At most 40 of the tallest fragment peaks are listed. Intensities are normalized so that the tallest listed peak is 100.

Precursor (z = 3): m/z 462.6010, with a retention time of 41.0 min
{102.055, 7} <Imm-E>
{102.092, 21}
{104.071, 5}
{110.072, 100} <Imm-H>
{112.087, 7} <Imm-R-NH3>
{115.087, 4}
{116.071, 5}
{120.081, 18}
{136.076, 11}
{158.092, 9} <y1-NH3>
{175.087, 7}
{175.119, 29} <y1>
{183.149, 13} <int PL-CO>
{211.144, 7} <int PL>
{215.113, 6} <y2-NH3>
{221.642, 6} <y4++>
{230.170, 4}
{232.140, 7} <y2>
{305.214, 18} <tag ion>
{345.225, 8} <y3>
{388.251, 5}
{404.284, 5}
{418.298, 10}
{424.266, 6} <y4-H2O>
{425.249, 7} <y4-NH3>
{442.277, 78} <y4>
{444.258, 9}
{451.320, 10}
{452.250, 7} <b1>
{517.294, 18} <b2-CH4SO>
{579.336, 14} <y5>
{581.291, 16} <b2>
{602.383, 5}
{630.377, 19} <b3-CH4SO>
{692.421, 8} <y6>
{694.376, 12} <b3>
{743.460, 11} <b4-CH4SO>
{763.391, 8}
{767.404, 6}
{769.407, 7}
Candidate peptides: {"[TMTpro]-M[Oxidation]ELLHPLGR": "99%"}
Molecular formula: C55[13C]7H105N15[15N]2O16S; Calculated mass: 1384.7821 Da; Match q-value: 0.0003; Protein: Methylmalonyl-CoA epimerase, mitochondrial (MCEE, Q96PE7); Position in protein: 96-104; Organism: Homo sapiens; Precursor neutral mass: 1384.781 Da

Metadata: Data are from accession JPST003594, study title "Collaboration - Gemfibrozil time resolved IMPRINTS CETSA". Sample organism: Homo sapiens. Time-resolved IMPRINTS-CETSA (thermal shift proteomics) study of PC3 prostate cancer cells treated with 1 mM gemfibrozil, to find proteins whose thermal stability changes over time after treatment. DMSO control and four treatment times (30 min, 2 h, 6 h, 12 h) in three biological replicates were TMT16-multiplexed per heating temperature and fractionated before LC-MS. Recorded for this sample: strain: PC3; fraction: 12. Proteins were subjected to digestion with trypsin. Fragmentation was carried out by HCD, with Q Exactive as the instrument.